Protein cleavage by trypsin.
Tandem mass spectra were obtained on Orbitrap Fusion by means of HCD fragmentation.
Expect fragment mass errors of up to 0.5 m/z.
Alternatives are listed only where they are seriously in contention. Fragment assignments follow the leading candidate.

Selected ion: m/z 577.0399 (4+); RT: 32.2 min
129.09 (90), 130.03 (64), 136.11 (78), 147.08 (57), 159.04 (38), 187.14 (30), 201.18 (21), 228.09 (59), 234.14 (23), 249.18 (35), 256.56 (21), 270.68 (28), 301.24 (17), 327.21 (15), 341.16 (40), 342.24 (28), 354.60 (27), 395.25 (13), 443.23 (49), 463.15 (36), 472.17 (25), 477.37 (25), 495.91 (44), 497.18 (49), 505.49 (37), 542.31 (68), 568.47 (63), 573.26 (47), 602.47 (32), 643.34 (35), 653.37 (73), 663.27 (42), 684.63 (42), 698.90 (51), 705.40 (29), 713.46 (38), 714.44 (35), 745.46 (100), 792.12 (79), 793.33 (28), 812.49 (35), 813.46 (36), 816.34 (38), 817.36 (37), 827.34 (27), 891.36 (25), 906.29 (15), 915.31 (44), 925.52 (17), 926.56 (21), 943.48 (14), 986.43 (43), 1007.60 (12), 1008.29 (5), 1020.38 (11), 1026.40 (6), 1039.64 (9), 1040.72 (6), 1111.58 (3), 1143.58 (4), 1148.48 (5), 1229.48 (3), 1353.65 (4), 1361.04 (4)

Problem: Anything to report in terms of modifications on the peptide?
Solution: No, nothing to report.

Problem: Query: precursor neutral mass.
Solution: 2304.130 Da, found by subtracting 1.00728 from the m/z and multiplying the difference by 4.

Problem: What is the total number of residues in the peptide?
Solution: Residue count: 19.

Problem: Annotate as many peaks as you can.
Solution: 129.09 is a1 or y1-H2O, 136.11 is Imm-Y, 147.08 is y1, 159.04 is Imm-W, 228.09 is b2, 234.14 is y2, 270.68 is b5++, 327.21 is b6++, 443.23 is b4, 472.17 is b12+++, 477.37 is b8++, 505.49 is b13+++ or b9++, 643.34 is b11++, 653.37 is b6, 663.27 is y5, 745.46 is y12++, 816.34 is b7, 827.34 is y13++, 891.36 is y7, 925.52 is a8, 943.48 is b16++, 1020.38 is y8, 1039.64 is y17++, 1148.48 is y9

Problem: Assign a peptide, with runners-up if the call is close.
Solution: RANTPLYHGFKEVEENWSK (high)